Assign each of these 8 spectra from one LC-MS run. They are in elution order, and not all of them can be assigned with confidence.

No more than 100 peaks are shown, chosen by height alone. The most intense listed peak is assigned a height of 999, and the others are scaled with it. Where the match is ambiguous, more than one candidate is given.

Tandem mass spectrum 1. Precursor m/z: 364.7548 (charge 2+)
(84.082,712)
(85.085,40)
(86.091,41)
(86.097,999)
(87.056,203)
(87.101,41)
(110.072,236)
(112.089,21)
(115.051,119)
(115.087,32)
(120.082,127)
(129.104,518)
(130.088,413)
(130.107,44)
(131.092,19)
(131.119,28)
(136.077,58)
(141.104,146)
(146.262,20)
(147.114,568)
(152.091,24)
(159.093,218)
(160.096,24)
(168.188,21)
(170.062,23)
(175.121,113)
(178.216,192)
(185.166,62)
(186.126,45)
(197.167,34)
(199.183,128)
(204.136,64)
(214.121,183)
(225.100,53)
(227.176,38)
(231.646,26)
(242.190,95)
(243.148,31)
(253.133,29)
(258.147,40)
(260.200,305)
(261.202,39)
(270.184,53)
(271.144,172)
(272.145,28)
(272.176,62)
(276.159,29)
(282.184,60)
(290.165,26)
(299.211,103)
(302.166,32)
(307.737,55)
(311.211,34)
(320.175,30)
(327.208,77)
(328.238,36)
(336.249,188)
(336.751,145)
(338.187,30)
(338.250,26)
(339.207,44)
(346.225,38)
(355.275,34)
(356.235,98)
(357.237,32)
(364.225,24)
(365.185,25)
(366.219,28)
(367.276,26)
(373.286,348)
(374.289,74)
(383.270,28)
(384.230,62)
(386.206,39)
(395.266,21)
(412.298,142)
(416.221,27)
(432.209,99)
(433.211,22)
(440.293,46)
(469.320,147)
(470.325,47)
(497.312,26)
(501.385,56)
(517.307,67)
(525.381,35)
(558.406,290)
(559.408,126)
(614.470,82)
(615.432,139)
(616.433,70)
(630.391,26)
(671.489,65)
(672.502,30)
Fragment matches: no ion series assigned
Best candidate: none found

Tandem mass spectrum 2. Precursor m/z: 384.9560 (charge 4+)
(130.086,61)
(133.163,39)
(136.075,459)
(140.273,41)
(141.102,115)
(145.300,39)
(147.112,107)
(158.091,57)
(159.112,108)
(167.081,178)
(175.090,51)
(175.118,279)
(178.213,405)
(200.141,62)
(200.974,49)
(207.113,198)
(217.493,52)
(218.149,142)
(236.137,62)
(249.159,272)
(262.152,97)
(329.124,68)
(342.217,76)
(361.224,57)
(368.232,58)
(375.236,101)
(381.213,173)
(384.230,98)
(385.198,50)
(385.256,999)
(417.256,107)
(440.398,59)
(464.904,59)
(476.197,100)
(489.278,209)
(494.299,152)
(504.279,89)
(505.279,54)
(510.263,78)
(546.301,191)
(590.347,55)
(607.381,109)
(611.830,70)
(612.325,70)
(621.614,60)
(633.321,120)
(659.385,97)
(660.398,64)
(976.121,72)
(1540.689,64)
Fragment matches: no ion series assigned
Best candidate: no reliable match

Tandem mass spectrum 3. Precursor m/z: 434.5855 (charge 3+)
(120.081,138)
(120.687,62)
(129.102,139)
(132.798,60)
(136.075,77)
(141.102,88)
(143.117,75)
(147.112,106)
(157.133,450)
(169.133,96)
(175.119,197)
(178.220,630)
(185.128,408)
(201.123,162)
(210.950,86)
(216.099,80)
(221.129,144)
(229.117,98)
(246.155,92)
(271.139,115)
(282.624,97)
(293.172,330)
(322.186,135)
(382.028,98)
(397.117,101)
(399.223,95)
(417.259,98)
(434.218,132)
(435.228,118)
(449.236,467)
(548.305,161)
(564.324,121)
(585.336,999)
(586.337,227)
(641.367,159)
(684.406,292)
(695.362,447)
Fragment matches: no ion series assigned
Best candidate: no reliable match

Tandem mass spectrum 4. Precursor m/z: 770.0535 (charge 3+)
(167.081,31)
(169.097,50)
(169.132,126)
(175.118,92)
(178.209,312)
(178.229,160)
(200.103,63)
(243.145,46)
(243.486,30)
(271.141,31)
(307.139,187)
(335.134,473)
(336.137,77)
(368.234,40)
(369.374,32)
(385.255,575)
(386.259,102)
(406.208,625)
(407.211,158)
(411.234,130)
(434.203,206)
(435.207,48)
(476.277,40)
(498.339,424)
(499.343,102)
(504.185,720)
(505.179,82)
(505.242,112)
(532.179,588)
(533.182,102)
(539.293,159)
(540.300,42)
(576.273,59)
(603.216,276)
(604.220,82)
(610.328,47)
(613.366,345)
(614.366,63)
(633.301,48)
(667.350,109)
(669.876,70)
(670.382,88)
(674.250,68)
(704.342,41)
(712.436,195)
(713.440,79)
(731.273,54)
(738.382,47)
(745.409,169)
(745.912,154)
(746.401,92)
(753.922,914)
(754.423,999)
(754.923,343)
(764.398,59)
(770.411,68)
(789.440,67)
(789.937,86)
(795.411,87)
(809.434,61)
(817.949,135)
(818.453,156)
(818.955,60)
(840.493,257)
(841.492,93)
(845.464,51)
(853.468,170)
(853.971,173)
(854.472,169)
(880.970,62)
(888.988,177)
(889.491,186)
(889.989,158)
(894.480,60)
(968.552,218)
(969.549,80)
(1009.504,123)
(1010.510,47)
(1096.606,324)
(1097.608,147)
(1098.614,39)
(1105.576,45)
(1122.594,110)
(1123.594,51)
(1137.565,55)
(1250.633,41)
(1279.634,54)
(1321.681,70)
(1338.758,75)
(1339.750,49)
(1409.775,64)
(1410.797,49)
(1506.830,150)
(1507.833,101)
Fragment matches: no ion series assigned
Best candidate: no reliable match

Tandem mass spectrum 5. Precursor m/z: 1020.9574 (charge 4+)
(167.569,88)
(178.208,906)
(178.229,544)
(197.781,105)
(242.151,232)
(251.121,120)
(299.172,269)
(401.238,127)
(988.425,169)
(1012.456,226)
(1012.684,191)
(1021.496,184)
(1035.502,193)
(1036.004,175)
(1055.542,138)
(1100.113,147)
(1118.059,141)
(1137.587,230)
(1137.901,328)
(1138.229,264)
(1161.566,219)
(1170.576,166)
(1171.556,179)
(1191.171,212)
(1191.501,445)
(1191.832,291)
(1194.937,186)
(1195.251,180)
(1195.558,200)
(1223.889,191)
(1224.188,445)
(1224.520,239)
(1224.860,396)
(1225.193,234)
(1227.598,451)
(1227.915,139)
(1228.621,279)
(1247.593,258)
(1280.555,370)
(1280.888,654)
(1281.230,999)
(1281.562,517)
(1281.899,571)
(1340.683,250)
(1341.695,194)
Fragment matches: no ion series assigned
Best candidate: none found

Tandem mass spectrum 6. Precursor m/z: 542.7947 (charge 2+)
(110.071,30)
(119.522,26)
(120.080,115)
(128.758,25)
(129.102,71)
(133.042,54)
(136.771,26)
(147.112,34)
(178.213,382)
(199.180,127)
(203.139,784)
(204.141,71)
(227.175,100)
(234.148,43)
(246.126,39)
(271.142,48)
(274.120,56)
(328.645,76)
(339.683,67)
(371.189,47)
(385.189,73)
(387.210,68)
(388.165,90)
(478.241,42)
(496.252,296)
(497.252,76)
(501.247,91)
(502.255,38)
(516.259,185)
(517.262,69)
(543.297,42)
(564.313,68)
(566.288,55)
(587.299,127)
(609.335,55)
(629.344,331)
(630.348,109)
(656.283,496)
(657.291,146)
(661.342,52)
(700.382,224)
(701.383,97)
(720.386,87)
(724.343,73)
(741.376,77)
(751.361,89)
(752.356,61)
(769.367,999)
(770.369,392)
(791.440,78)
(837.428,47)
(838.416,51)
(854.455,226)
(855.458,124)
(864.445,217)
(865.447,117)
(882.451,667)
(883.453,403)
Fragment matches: no ion series assigned
Best candidate: no confident match

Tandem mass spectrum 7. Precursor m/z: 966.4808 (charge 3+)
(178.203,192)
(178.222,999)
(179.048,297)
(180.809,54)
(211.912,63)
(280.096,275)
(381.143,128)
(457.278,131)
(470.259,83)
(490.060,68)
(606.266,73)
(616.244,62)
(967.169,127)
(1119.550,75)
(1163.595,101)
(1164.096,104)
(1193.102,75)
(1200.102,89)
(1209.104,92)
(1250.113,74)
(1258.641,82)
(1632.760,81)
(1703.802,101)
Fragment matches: no ion series assigned
Best candidate: unidentified

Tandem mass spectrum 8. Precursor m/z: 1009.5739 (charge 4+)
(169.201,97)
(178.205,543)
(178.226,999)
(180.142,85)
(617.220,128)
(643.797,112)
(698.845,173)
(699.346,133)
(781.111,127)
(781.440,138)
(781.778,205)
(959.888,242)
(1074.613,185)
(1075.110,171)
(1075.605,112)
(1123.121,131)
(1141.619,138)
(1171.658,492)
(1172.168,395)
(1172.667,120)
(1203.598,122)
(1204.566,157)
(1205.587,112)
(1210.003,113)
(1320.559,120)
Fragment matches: no ion series assigned
Best candidate: none found

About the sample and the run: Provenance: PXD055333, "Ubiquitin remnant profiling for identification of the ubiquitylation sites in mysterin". This sample is of Homo sapiens origin. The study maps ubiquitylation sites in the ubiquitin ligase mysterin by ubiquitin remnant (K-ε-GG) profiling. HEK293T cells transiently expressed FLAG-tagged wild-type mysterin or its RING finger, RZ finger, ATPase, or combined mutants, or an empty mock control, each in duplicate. Sample details: strain: HEK293T; material: cells; genotype: mysterin RZ finger mutant (H4509A) overexpression; extract: K-ε-GG ubiquitin remnant peptide enrichment. Proteins were subjected to digestion with trypsin. MS2 spectra: HCD, acquired on Orbitrap Fusion Lumos.